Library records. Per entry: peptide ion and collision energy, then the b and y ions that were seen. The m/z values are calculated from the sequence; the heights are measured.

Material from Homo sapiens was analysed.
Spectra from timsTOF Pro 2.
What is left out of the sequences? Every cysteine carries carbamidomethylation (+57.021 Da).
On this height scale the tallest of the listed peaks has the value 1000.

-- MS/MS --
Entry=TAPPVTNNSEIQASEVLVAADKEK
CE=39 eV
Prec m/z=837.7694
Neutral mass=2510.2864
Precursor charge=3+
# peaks
270.145  616 b3
276.155  819 y2
404.250  964 y3
437.256  1000 y8^2
466.266  667 b5
519.277  370 y4
551.311  855 y10^2
590.314  667 y5
630.346  841 y12^2
661.352  72 y6
760.420  659 y7
873.504  471 y8
1121.582  978 y21^2
1170.108  783 y22^2
1183.098  768 b23^2
1188.647  427 y11
1259.684  87 y12
1323.654  181 b13
1539.729  529 b15

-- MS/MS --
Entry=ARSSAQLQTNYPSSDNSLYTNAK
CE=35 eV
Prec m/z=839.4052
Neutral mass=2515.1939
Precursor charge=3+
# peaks
301.156  338 b6^2
357.698  378 b7^2
421.728  384 b8^2
433.241  246 y4
472.251  398 b9^2
473.247  229 b5
529.273  424 b10^2
596.304  278 y5
601.305  398 b6
610.805  682 b11^2
648.807  1000 y12^2
659.331  456 b12^2
702.847  318 b13^2
709.388  212 y6
714.389  307 b7
730.339  327 y13^2
746.363  355 b14^2
787.360  249 y14^2
796.420  238 y7
803.876  310 b15^2
842.448  175 b8
860.898  310 b16^2
901.913  355 y16^2
904.414  278 b17^2
910.463  198 y8
943.496  281 b9
958.455  324 y17^2
960.956  195 b18^2
1025.490  278 y9
1042.488  418 b19^2
1057.538  238 b10
1058.003  289 y19^2
1112.522  163 y10
1150.033  272 b21^2
1185.552  335 b22^2
1199.554  32 y11
1220.602  215 b11
1296.607  436 y12
1459.670  201 y13
1573.713  175 y14

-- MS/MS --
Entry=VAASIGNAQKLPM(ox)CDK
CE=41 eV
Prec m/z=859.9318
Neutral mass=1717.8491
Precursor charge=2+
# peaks
666.259  975 y5
779.343  405 y6
812.426  1000 b9
1035.496  975 y8
1053.605  456 b11
1106.533  583 y9
1277.598  747 y11

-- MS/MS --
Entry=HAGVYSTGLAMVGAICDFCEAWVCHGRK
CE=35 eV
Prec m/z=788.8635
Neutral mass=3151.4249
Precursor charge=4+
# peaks
360.235  256 y3
365.193  521 b4
387.182  352 b8^2
443.725  887 b9^2
479.243  1000 b10^2
497.294  227 y4
528.257  250 b5
544.763  195 b11^2
571.780  279 y9^2
594.298  456 b12^2
615.289  183 b6
622.808  140 b13^2
651.795  215 y10^2
657.325  439 y5
658.327  267 b14^2
725.329  375 y11^2
756.393  221 y6
773.358  491 b8
782.843  750 y12^2
862.858  387 y13^2
886.442  337 b9
919.400  326 y14^2
942.473  131 y7
954.919  70 y15^2
957.479  843 b10
983.429  477 y16^2
1013.510  166 y8
1032.964  215 y17^2
1088.519  366 b11
1098.484  279 y18^2
1134.002  262 y19^2
1142.552  84 y9
1190.545  320 y20^2
1219.055  148 y21^2
1315.646  35 b14
1449.651  55 y11
1564.678  224 y12

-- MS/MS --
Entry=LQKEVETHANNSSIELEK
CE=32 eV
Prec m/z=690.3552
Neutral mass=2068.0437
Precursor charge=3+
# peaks
370.245  137 b3
389.239  606 y3
499.287  594 b4
518.282  880 y4
575.796  1000 b10^2
598.356  588 b5
621.310  760 y11^2
631.366  349 y5
632.818  474 b11^2
671.833  954 y12^2
676.334  634 b12^2
718.398  514 y6
719.850  600 b13^2
727.398  343 b6
785.889  314 y14^2
828.446  320 b7
840.913  497 b15^2
850.410  571 y15^2
897.455  674 b16^2
914.458  554 y16^2
919.473  126 y8
978.487  977 y17^2
1033.516  474 y9
1104.553  469 y10
1264.628  137 b11

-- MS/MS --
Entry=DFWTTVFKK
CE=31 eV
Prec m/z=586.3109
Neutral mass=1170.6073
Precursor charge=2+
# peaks
263.103  126 b2
449.182  798 b3
550.230  109 b4
622.392  432 y5
723.440  1000 y6
909.519  323 y7

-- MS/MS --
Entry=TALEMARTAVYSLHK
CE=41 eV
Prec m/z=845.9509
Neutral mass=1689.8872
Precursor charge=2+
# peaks
284.172  691 y2
415.219  660 b4
746.420  1000 y6
773.397  585 b7
817.457  553 y7
874.445  138 b8
1044.551  724 b10
1207.614  564 b11
1407.730  734 b13
1544.789  532 b14

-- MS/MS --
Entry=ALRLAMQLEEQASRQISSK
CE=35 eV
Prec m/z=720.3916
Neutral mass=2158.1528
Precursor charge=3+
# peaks
321.177  435 y3
341.230  598 b3
392.729  473 b7^2
434.261  435 y4
502.778  478 y9^2
513.792  429 b9^2
562.320  560 y5
567.299  707 y10^2
656.391  359 b6
718.421  272 y6
721.377  1000 b13^2
784.450  65 b7
799.428  408 b14^2
863.457  408 b15^2
876.490  239 y8
897.534  391 b8
919.999  478 b16^2
963.515  250 b17^2
1007.031  408 b18^2
1026.576  380 b9
1354.715  201 b12

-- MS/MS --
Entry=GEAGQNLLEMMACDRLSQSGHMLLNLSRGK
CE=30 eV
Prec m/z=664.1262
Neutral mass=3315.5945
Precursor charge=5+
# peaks
258.108  400 b3
280.679  989 y5^2
443.188  306 b5
557.231  600 b6
613.345  678 y11^2
670.315  1000 b7
674.394  589 y6
783.400  133 b8
898.999  422 y16^2
912.442  289 b9
1031.603  289 y9
1043.483  128 b10